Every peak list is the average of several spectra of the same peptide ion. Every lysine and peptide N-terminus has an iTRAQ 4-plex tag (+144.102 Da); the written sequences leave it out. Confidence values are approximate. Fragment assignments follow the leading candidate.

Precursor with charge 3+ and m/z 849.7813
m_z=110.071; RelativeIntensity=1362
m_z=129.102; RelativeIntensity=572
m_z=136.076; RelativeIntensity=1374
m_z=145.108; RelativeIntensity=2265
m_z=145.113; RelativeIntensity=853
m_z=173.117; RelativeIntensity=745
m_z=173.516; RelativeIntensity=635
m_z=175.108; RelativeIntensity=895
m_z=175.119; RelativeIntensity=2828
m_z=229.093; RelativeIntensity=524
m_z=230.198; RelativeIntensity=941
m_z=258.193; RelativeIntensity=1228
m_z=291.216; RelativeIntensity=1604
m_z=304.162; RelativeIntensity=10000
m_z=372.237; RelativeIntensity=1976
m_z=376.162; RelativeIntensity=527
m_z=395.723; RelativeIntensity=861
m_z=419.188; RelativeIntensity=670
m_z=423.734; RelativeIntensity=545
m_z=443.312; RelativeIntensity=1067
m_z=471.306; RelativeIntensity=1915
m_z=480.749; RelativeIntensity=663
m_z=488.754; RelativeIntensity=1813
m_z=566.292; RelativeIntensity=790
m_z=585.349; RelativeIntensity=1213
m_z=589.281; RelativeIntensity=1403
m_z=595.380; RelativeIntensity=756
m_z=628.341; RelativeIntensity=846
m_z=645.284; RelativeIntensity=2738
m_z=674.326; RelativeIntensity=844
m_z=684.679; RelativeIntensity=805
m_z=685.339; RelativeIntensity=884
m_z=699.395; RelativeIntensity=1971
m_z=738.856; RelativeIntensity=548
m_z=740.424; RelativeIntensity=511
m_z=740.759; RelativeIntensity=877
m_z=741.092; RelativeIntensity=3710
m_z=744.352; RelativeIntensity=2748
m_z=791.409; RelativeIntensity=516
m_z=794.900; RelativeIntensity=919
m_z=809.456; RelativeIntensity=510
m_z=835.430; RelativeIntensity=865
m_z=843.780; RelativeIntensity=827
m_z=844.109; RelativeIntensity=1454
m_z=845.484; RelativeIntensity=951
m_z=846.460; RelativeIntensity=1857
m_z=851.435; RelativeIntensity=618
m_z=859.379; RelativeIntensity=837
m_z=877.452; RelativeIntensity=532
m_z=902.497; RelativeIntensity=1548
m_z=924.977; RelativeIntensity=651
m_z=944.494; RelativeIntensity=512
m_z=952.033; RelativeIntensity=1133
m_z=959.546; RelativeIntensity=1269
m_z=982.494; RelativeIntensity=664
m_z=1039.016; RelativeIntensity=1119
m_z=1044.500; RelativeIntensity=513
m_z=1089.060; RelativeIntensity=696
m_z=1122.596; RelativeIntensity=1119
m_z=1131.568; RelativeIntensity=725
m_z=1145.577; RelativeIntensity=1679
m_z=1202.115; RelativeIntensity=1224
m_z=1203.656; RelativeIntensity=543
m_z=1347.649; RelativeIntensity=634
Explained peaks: 175.119 y1; 304.162 y2; 419.188 y3; 645.284 y5; 744.352 y6; 859.379 y7; 1131.568 y8; 566.292 y8^2+; 1347.649 y10; 674.326 y10^2+; 794.900 y12^2+; 851.435 y13^2+; 924.977 y14^2+; 1039.016 y16^2+; 1145.577 y18^2+; 258.193 b1; 372.237 b2; 471.306 b3; 585.349 b4; 699.395 b5; 846.460 b6; 959.546 b7; 902.497 b13^2+; 952.033 b14^2+; 1122.596 b17^2+; 230.198 a1; 443.312 a3; 843.780 p-H2O^3+; 844.109 p-NH3^3+; 229.093 int(NN); 376.162 int(NNF); 145.108 tag ion
Proposed sequence: INVNNFILQSEKDVPEDER
Assignment confidence: 0.99
Modified residues: only the fixed ones | Formula: C105[13C]6H179N29[15N]2O37 | Calculated mass: 2546.3220 Da | Explained intensity: 63%

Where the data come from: The sample was prepared from Plasmodium falciparum. Note that fragmentation was by HCD.